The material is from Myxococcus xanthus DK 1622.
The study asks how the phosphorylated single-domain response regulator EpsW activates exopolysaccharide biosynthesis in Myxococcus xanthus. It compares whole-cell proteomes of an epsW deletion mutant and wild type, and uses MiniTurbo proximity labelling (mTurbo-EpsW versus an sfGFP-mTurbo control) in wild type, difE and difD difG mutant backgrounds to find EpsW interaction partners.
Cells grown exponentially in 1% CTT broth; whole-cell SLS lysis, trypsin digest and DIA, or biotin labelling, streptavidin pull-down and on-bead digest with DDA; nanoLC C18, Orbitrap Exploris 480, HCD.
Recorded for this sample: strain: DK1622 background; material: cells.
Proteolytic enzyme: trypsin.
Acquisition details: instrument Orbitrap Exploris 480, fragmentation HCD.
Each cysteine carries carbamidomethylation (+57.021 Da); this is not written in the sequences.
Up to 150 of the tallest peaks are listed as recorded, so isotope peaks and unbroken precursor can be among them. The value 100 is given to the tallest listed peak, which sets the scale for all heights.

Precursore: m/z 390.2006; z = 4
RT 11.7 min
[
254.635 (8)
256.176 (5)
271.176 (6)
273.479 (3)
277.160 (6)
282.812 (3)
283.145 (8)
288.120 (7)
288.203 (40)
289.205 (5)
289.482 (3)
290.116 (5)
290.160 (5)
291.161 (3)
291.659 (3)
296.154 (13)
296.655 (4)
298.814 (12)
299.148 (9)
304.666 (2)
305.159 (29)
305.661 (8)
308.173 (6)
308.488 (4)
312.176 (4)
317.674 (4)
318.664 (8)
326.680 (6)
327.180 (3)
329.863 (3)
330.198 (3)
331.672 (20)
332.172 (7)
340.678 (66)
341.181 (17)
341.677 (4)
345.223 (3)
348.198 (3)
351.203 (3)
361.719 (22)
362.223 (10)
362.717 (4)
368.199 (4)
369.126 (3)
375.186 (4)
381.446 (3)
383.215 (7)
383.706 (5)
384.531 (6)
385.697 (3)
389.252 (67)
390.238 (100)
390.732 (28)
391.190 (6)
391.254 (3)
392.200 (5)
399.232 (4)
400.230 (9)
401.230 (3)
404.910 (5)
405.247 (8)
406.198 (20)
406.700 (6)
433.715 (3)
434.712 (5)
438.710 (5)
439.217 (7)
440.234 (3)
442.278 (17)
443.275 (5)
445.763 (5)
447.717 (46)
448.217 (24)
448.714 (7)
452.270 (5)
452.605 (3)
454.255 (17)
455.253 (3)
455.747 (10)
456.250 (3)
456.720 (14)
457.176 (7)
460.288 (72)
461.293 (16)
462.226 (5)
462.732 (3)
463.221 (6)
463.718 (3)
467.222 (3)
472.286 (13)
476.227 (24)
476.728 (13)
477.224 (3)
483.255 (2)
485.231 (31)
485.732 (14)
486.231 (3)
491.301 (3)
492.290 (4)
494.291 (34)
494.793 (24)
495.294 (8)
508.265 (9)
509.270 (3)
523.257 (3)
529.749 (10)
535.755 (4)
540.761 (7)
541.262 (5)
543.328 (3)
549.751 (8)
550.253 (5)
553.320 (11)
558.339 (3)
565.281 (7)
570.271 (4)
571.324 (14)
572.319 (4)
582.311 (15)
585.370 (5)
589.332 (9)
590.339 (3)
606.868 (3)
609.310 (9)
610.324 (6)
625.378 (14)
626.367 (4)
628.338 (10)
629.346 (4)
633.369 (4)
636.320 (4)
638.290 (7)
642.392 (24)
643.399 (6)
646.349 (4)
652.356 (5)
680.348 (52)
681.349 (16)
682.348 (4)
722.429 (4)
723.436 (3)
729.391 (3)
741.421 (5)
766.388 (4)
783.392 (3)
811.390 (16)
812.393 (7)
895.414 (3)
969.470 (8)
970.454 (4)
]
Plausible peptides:
* VRHDTAMTGEATLR | 99%
Theoretical neutral mass: 1556.7729 Da; Precursor mass error: +0.2 ppm; Intensity explained: 49%; Bond coverage: 9 of 13; Neutral mass: 1556.773 Da; Order not shown by the fragments: V1-R2, H3-D4, A11-T12, L13-R14
Fragment matches: 288.203: y2, 460.288: y4, 589.332: y5, 646.349: y6, 256.176: b2, 508.265: b4, 254.635: b4^2+, 609.310: b5, 305.159: b5^2+, 680.348: b6, 340.678: b6^2+, 811.390: b7, 406.198: b7^2+, 456.720: b8^2+, 969.470: b9, 485.231: b9^2+, 549.751: b10^2+, 271.176: y2-17, 442.278: y4-18, 571.324: y5-18, 628.338: y6-18, 729.391: y7-18, 296.154: b5-18^2+, 331.672: b6-18^2+, 895.414: b8-17, 447.717: b8-18^2+, 476.227: b9-18^2+, 652.356: a6, 783.392: a7, 385.697: prec-18^4+, 288.120: internal-DTA, 290.116: internal-MTG, 289.205: y2 iso1, 296.655: b5-18^2+ iso1, 305.661: b5^2+ iso1, 332.172: b6-18^2+ iso1, 341.181: b6^2+ iso1, 406.700: b7^2+ iso1, 448.217: b8-18^2+ iso1, 461.293: y4 iso1, 476.728: b9-18^2+ iso1, 485.732: b9^2+ iso1, 486.231: b9^2+ iso2, 509.270: b4 iso1, 550.253: b10^2+ iso1, 590.339: y5 iso1, 629.346: y6-18 iso1, 681.349: b6 iso1, 682.348: b6 iso2, 812.393: b7 iso1